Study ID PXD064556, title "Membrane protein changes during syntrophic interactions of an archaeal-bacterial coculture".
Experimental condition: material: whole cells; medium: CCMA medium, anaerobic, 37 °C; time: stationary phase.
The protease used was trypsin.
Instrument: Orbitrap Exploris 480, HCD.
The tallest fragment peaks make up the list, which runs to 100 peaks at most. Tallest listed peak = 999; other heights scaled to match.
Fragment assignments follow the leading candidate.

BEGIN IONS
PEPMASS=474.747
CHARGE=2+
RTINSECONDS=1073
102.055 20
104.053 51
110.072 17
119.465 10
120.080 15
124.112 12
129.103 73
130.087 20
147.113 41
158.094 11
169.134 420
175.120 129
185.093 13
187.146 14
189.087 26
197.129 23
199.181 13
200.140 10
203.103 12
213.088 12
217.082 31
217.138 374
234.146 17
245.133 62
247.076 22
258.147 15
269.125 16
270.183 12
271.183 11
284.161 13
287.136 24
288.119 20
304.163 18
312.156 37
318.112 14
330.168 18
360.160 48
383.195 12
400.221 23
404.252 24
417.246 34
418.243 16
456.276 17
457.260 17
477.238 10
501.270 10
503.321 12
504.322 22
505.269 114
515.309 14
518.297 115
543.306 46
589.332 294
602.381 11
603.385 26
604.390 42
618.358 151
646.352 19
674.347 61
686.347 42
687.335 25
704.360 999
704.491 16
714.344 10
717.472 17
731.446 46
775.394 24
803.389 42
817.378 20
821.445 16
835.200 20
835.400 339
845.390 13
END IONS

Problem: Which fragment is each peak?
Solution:
- 175.120: y1+ +R
- 304.163: y2+ +E
- 417.246: y3+ +L
- 518.297: y4+ +T
- 589.332: y5+ +A
- 704.360: y6+ +D
- 835.400: y7+ +M
- 245.133: b2+ +LM
- 360.160: b3+ +D
- 158.094: y1-NH3+
- 287.136: y2-NH3+
- 400.221: y3-NH3+
- 501.270: y4-NH3+
- 686.347: y6-H2O+
- 687.335: y6-NH3+
- 217.138: a2+
- 247.076: internal-MD
- 288.119: internal-DAT
- 318.112: internal-MDA
- 102.055: imm E
- 104.053: imm M

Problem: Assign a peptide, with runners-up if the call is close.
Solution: {"LMDATLER": "secure"}

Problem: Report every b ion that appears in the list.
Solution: b2 and b3.

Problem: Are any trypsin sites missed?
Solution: Missed cleavages: none.

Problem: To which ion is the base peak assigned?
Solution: Ion: y6+. m/z: 704.360. Corresponds to the last 6 residues (DATLER), charge 1+.

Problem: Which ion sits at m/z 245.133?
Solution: Peak at m/z 245.133, assigned b2+: the first 2 residues (LM), charge 1+.